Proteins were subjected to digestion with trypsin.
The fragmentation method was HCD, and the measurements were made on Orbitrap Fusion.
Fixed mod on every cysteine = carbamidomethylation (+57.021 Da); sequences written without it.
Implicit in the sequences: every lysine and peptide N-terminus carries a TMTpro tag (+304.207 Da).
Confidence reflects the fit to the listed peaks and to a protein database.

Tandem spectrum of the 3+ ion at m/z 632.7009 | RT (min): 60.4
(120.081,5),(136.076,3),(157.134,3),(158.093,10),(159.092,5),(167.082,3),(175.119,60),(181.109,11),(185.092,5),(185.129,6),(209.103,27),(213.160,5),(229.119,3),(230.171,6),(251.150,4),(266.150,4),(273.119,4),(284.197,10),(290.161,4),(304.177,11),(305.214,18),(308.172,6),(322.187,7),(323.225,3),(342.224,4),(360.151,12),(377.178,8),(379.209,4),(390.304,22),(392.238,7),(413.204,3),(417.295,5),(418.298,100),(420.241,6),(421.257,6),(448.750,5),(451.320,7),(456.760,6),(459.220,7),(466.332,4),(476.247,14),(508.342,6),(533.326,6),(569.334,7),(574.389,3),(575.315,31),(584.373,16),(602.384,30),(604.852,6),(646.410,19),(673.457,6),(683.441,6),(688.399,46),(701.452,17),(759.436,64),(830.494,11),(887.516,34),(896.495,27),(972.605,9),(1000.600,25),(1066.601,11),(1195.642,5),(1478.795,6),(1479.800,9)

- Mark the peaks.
  157.134	AI-CO internal
158.093	y1-NH3
167.082	PS-H2O internal
175.119	y1
181.109	HA-CO internal
185.092	PS internal
185.129	AI internal
209.103	HA internal
213.160	IV internal
229.119	VE internal
251.150	LH internal
273.119	y2-NH3
284.197	AIV internal
305.214	tag ion
308.172	GLH internal
322.187	LHA internal
360.151	y3-NH3
377.178	y3
379.209	GLHA internal
390.304	a1
413.204	PSVE internal
418.298	b1
421.257	HAIV internal
448.750	y8++
459.220	y4-NH3
476.247	y4
569.334	b8++
574.389	a3
575.315	y5
584.373	b3-H2O
602.384	b3
604.852	b9++
673.457	a4
683.441	b4-H2O
688.399	y6
701.452	b4
759.436	y7
830.494	b5
887.516	b6
896.495	y8
972.605	a7
1000.600	b7
1066.601	y10
1195.642	y11
1478.795	y14
1479.800	y14 iso1

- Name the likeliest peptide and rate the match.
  {"LPSVEGLHAIVVSDR": "near certain, 99%"}

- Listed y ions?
  y1, y3, y4, y5, y6, y7, y8, y10, y11 and y14.

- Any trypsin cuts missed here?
  Count: 0.

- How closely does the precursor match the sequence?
  The error is +0.4 ppm relative to the theoretical m/z of 632.7006.